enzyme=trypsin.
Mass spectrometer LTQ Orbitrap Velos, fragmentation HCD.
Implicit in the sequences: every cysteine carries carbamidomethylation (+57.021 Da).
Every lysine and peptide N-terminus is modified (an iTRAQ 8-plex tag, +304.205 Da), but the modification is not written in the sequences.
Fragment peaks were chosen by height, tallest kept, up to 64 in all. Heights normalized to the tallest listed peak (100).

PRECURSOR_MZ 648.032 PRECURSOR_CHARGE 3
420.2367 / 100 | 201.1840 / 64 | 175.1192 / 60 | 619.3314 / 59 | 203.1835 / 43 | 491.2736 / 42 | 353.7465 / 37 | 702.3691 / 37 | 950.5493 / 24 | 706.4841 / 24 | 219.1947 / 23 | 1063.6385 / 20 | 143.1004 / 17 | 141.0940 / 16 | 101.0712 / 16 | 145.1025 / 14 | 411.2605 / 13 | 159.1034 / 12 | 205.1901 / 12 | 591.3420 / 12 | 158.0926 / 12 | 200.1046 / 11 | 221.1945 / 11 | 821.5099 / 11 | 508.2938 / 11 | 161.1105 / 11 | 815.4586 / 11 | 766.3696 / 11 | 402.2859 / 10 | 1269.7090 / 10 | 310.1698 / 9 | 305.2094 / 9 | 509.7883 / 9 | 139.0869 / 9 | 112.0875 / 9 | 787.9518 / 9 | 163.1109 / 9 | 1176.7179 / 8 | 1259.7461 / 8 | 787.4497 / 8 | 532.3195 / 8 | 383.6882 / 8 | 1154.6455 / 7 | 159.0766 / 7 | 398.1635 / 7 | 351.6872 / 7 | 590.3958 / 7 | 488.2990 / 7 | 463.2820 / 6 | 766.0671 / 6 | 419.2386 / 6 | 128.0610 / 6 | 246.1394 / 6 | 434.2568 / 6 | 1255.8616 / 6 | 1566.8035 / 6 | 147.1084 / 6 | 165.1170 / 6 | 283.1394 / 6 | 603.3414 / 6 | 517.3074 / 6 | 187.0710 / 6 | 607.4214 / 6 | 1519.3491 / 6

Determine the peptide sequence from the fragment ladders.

Taking the precursor at m/z 648.032 with its charge of 3+, we get a neutral mass of 1941.074 Da.

y ladder (C-terminus first), start = water + proton (19.018):
y1 175.1192: +156.1014 = R
y2 607.4214: +432.3022 = K(+304.21)
y3 706.4841: +99.0627 = V
y4 821.5099: +115.0258 = D
y5 950.5493: +129.0394 = E
y6 1063.6385: +113.0892 = L/I
y7 1176.7179: +113.0794 = L/I
Between the last y ion and the whole peptide (MH+): 765.36 = a gap that this step does not resolve

b series, N-terminal end first, starting from the mass of a proton (1.007):
b1 420.2367: +419.2294 = D with the terminal +304.21
b2 491.2736: +71.0369 = A
b3 619.3314: +128.0578 = Q
b4 766.3696: +147.0382 = M(+15.99)

The peptide in the match is DAQM[Oxidation]LIEDVKR, at 1941.081 Da by calculation. These steps cannot tell L from I.

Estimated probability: 99%
Labelled peaks:
  420.2367 b1
  175.1192 y1
  619.3314 b3
  491.2736 b2
  353.7465 y3++
  702.3691 b4-CH4SO
  950.5493 y5
  706.4841 y3
  1063.6385 y6
  101.0712 immonium Q
  411.2605 y4++
  591.3420 a3
  158.0926 y1-NH3
  200.1046 int AQ
  821.5099 y4
  508.2938 y10+++
  815.4586 b5-CH4SO
  766.3696 b4
  305.2094 intact tag
  112.0875 immonium R-NH3
  1176.7179 y7
  1259.7461 y8-CH4SO
  532.3195 y6++
  590.3958 y2-NH3
  463.2820 a2
  607.4214 y2